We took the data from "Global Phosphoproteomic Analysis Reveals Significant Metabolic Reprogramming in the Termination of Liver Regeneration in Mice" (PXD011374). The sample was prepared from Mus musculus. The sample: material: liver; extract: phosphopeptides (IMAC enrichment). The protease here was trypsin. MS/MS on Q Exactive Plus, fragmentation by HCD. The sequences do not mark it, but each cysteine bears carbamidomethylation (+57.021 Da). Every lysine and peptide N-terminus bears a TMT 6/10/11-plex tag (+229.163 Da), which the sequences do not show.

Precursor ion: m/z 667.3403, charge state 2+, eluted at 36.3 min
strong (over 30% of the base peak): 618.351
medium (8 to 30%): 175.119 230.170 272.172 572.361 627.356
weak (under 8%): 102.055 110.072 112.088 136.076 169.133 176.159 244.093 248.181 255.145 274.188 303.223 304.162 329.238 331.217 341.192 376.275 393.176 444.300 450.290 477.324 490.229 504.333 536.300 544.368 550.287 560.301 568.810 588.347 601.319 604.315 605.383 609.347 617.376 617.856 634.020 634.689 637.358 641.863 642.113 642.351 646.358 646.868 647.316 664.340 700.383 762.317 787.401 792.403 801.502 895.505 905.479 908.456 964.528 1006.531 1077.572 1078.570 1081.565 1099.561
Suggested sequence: TLQPPES(+79.97)PR
P(correct): 99%
Modifications: phosphorylation on S7; Precursor mass error: +1.4 ppm; Explained intensity: 69%; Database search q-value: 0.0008; Protein match: Pleckstrin homology-like domain family B member 1 (Phldb1, Q6PDH0); Position in protein: 439-447; Protein's organism: Mus musculus; Observed mass: 1332.666 Da; Order not fixed by the main ion series: P4-E6
Fragment annotation: imm(E) at 102.055, imm(R-17) at 112.088, y1 at 175.119, tag ion at 230.170, y2-17 at 255.145, y2 at 272.172, a1 at 303.223, b1 at 331.217, y3-98 at 341.192, b2 at 444.300, a3 at 544.368, b3 at 572.361, precursor-98^2+ at 618.351, y6-98 at 664.340, y6 at 762.317, y7-98 at 792.403, b6 at 895.505, y8-98 at 905.479, b7-98 at 964.528